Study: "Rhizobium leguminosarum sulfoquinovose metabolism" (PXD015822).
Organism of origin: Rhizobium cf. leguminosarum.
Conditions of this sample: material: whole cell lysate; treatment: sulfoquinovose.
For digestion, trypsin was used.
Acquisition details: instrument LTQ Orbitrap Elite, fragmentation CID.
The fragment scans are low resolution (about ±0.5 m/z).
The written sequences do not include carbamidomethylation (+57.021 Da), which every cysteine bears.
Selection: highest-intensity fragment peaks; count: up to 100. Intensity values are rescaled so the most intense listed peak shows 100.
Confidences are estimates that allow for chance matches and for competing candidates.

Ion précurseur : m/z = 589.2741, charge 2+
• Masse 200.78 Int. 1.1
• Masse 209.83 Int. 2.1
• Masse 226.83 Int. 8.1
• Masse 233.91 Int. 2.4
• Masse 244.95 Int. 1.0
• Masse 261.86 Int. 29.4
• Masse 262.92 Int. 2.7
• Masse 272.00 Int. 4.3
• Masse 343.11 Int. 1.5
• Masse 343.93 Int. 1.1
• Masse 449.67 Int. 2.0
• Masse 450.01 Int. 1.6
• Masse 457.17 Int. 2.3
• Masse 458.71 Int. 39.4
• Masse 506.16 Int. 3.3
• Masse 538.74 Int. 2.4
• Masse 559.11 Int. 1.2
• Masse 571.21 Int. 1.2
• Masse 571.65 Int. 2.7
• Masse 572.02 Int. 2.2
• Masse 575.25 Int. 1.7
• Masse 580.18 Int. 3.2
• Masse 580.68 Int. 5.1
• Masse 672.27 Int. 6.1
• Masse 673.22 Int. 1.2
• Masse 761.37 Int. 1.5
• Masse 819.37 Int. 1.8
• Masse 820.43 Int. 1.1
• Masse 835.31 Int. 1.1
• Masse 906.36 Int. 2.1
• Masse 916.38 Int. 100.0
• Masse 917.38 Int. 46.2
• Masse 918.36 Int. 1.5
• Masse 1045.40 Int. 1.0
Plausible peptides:
1) TCPFSGANAPR [99%]
Backbone bonds with an ion: 6 of 10 | Residues the ladder does not order: P3-F4, S5-A7, P10-R11
Labelled peaks: a2+ 233.91, b2+ 261.86, y2+ 272.00, y3+ 343.11, y9-H2O++ 449.67, y4+ 457.17, y9++ 458.71, b4+ 506.16, y10++ 538.74, prec-H2O++ 580.18, y7+ 672.27, y7+ isotope 673.22, b8+ 835.31, b9+ 906.36, y9+ 916.38, y9+ isotope 917.38